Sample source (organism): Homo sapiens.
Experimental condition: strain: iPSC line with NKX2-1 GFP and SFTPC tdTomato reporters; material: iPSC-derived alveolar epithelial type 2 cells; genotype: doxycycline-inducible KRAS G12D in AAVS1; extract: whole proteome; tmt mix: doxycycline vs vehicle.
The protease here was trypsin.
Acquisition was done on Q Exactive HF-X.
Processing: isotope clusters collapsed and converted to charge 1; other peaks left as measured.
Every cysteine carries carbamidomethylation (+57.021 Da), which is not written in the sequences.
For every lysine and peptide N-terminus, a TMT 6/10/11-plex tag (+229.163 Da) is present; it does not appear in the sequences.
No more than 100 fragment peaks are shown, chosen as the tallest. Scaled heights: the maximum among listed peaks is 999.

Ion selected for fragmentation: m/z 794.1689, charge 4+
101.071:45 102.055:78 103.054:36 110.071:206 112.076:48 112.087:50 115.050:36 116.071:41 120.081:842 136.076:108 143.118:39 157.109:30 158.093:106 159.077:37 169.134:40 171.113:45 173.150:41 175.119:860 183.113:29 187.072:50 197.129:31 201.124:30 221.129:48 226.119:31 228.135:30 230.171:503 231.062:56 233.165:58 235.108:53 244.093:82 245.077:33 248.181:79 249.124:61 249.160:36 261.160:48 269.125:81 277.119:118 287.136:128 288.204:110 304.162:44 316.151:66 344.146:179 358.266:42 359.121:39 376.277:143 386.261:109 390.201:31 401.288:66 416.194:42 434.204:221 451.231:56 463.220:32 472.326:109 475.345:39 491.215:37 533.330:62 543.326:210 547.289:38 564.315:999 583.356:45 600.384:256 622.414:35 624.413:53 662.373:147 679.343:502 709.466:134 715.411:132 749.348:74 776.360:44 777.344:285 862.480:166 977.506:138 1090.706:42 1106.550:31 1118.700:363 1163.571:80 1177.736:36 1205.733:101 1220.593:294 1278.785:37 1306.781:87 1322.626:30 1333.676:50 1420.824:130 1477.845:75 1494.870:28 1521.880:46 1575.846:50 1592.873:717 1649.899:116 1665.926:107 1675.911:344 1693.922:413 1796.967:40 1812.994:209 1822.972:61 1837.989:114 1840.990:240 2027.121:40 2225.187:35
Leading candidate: GVFEVKSTNGDTFLGGEDFDQALLR
Chance of being right: 99%
Modifications: only the fixed ones
Molecular formula: C136[13C]8H223N33[15N]2O45
Theoretical neutral mass: 3172.6446 Da
Error: +0.6 ppm
Matched intensity: 63%
Protein: Stress-70 protein, mitochondrial (HSPA9, P38646)
Protein positions: 260-284
Organism: Homo sapiens
Precursor neutral mass: 3172.646 Da
Annotation:
| m/z | ion |
|---|---|
| 101.071 | imm(Q) |
| 102.055 | imm(E) |
| 112.087 | imm(R-17) |
| 115.050 | int GG |
| 120.081 | imm(F) |
| 143.118 | int LG-28 |
| 157.109 | y1-18 |
| 158.093 | y1-17 |
| 159.077 | int GE-28 |
| 171.113 | int LG |
| 175.119 | y1 |
| 187.072 | int GE |
| 221.129 | int TF-28 |
| 228.135 | int LGG |
| 230.171 | cleaved tag |
| 233.165 | int FL-28 |
| 244.093 | int DQ |
| 245.077 | int ED |
| 249.124 | int TF |
| 261.160 | int FL |
| 277.119 | int FE |
| 288.204 | y2 |
| 358.266 | a2 |
| 359.121 | int GGED |
| 386.261 | b2 |
| 401.288 | y3 |
| 472.326 | y4 |
| 533.330 | b3 |
| 583.356 | y5-17 |
| 600.384 | y5 |
| 662.373 | b4 |
| 715.411 | y6 |
| 862.480 | y7 |
| 977.506 | y8 |
| 1090.706 | a6 |
| 1106.550 | y9 |
| 1118.700 | b6 |
| 1163.571 | y10 |
| 1177.736 | a7 |
| 1205.733 | b7 |
| 1220.593 | y11 |
| 1278.785 | a8 |
| 1306.781 | b8 |
| 1333.676 | y12 |
| 1420.824 | b9 |
| 1477.845 | b10 |
| 1575.846 | b11-17 |
| 1592.873 | b11 |
| 1665.926 | a12 |
| 1675.911 | b12-18 |
| 1693.922 | b12 |
| 1812.994 | a13 |
| 1822.972 | b13-18 |
| 1840.990 | b13 |